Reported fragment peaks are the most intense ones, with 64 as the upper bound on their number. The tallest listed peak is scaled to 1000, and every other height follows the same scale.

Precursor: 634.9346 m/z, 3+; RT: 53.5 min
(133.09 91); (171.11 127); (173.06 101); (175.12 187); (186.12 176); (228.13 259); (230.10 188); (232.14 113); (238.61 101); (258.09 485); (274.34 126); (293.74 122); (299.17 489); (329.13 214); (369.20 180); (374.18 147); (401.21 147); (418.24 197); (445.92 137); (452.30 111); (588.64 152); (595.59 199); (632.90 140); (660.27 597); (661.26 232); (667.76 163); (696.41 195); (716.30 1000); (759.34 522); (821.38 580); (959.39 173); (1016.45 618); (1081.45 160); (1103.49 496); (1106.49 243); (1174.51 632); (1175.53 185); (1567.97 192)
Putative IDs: {"LGDGEPC[+57.0215]ASGEAVC[+57.0215]MHGR": 0.99}
Formula: C74H119N25O28S3; Calculated monoisotopic mass: 1901.7819 Da; Precursor mass error: +0.1 ppm; Bond coverage: 10 of 17; Observed mass: 1901.782 Da
Peaks accounted for:
(133.09 91) "unassigned"; (171.11 127) "b2"; (173.06 101) "internal-GD"; (175.12 187) "y1"; (186.12 176) "unassigned"; (228.13 259) "unassigned"; (230.10 188) "internal-PC[+57.0215]-CO"; (232.14 113) "y2"; (238.61 101) "unassigned"; (258.09 485) "internal-PC[+57.0215]"; (274.34 126) "unassigned"; (293.74 122) "unassigned"; (299.17 489) "unassigned"; (329.13 214) "internal-PC[+57.0215]A"; (369.20 180) "y3"; (374.18 147) "unassigned"; (401.21 147) "unassigned"; (418.24 197) "unassigned"; (445.92 137) "unassigned"; (452.30 111) "unassigned"; (588.64 152) "unassigned"; (595.59 199) "unassigned"; (632.90 140) "unassigned"; (660.27 597) "y5"; (661.26 232) "unassigned"; (667.76 163) "unassigned"; (696.41 195) "unassigned"; (716.30 1000) "y13++"; (759.34 522) "y6"; (821.38 580) "unassigned"; (959.39 173) "unassigned"; (1016.45 618) "y9"; (1081.45 160) "unassigned"; (1103.49 496) "y10"; (1106.49 243) "unassigned"; (1174.51 632) "y11"; (1175.53 185) "unassigned"; (1567.97 192) "unassigned"

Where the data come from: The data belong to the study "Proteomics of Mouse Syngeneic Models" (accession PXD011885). Species: Mus musculus. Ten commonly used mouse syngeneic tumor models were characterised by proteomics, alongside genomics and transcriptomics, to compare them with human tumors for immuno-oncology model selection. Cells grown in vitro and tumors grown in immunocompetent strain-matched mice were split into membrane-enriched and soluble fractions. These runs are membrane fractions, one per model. Sample conditions: strain: RENCA; tumor type: renal cancer; extract: membrane-enriched fraction. The digest was prepared with trypsin. Mass spectrometer: Q Exactive. Fragmentation method: HCD.